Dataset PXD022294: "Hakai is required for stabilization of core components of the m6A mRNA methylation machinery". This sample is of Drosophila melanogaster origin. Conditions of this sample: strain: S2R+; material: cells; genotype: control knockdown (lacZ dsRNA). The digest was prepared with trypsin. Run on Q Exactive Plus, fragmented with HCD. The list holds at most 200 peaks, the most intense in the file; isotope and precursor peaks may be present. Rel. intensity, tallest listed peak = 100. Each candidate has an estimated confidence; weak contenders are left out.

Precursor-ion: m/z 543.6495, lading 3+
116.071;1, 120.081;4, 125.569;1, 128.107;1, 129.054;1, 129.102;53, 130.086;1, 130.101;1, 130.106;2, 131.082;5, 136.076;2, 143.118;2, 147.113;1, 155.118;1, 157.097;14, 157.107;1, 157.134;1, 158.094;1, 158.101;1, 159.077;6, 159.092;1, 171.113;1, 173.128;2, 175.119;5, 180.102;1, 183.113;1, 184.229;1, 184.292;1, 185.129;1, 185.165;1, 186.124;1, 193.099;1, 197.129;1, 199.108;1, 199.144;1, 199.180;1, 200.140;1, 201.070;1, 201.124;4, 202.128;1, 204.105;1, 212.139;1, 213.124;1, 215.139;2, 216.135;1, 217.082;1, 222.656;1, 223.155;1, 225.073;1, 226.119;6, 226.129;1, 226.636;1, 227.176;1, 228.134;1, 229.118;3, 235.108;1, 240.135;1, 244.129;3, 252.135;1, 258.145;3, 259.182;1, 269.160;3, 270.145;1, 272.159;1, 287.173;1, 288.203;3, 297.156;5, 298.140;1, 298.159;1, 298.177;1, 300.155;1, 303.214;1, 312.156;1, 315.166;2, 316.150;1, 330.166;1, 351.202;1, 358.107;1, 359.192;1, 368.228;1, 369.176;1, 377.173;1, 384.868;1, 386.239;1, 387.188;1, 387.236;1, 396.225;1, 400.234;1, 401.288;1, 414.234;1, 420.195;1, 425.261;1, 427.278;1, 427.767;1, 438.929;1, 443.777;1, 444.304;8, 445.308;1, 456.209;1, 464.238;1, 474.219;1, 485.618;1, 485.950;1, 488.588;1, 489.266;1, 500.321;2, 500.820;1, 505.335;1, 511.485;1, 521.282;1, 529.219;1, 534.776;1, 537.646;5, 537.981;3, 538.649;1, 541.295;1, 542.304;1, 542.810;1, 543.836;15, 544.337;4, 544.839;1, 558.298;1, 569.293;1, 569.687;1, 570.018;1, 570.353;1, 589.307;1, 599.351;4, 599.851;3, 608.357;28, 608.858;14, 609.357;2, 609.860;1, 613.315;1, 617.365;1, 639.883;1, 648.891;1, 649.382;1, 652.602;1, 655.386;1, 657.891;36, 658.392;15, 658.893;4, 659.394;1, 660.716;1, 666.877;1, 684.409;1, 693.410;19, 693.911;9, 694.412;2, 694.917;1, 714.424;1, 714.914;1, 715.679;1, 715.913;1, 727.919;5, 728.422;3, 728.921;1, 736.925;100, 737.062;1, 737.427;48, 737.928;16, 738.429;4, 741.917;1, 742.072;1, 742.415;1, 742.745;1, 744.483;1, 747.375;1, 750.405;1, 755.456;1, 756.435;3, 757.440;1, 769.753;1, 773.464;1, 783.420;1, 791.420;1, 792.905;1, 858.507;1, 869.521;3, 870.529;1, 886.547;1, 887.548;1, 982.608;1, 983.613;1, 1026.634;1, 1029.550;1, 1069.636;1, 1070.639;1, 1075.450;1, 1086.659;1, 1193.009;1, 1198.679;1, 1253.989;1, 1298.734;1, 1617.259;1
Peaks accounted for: 175.119 y1; 288.203 y2; 444.304 y3; 222.656 y3++; 773.464 y6; 387.236 y6++; 886.547 y7; 443.777 y7++; 500.321 y8++; 1086.659 y9; 608.357 y10++; 657.891 y11++; 693.410 y12++; 736.925 y13++; 157.097 b2; 244.129 b3; 315.166 b4; 414.234 b5; 727.919 b14++; 157.107 y1-H2O; 158.094 y1-NH3; 427.278 y3-NH3; 655.386 y5-NH3; 755.456 y6-H2O; 756.435 y6-NH3; 869.521 y7-NH3; 982.608 y8-NH3; 1069.636 y9-NH3; 1198.679 y10-NH3; 599.351 y10-H2O++; 648.891 y11-H2O++; 649.382 y11-NH3++; 684.409 y12-H2O++; 226.119 b3-H2O; 297.156 b4-H2O; 396.225 b5-H2O; 129.102 a2; 216.135 a3; 287.173 a4; 386.239 a5; 537.646 prec-H2O+++; 131.082 int. SA-CO; 143.118 int. AV-CO; 159.077 int. SA; 171.113 int. AV; 173.128 int. SI-CO; 183.113 int. SI-H2O; 197.129 int. LT-H2O; 199.180 int. IL-CO; 201.124 int. SI; 215.139 int. LT; 217.082 int. ES; 227.176 int. IL; 229.118 int. VE; 240.135 int. VSA-H2O; 258.145 int. VSA; 298.140 int. VES-H2O; 300.155 int. AVE; 312.156 int. ESI-H2O; 316.150 int. VES; 330.166 int. ESI; 387.188 int. SAVE; 130.106 a2 iso1; 202.128 int. SI iso1; 223.155 y3++ iso1; 298.159 b4-H2O iso1; 445.308 y3 iso1; 500.820 y8++ iso1; 537.981 prec-H2O+++ iso1; 599.851 y10-H2O++ iso1; 608.858 y10++ iso1; 609.357 y10++ iso2; 609.860 y10++ iso3; 658.392 y11++ iso1; 658.893 y11++ iso2; 659.394 y11++ iso3; 693.911 y12++ iso1; 694.412 y12++ iso2; 694.917 y12++ iso3; 728.422 b14++ iso1; 728.921 b14++ iso2; 737.427 y13++ iso1; 737.928 y13++ iso2; 738.429 y13++ iso3; 757.440 y6-NH3 iso1; 870.529 y7-NH3 iso1; 887.548 y7 iso1; 983.613 y8-NH3 iso1; 1070.639 y9-NH3 iso1
Candidate sequences:
  GVSAVESILTLDRLR - 99%
Theoretical neutral mass: 1627.9257 Da; Mass error: +0.6 ppm; Intensity explained: 84%; Bond coverage: 11 of 14; Source protein: Kinesin heavy chain 73, isoform E (Khc-73, A0A0B4KFR5); Residues the ladder does not order: G1-V2, T10-D12